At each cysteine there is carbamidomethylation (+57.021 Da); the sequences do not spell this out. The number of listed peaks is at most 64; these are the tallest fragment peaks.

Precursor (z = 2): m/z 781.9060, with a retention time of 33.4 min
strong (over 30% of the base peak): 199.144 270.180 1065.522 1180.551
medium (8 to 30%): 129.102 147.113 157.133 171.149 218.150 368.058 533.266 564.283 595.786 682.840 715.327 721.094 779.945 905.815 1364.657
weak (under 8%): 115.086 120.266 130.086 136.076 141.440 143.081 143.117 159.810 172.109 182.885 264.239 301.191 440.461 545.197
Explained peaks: 1180.551 is y11, 1065.522 is y10, 199.144 is b2, 270.180 is b3, 171.149 is a2, 129.102 is y1-H2O, 1364.657 is y13, 682.840 is y13 2+, 147.113 is y1, 533.266 is y10 2+, 130.086 is y1-NH3
Sequence: VVAIDGGDEKGEFVK
ID confidence: 90%
Modified residues: none
Calculated mass: 1561.7988 Da
Error: -0.9 ppm
Cleavages seen: 5 of 14
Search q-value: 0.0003

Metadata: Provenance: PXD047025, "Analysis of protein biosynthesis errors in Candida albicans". Taxonomy: Candida albicans. Protein cleavage by trypsin. MS instrument: Q Exactive.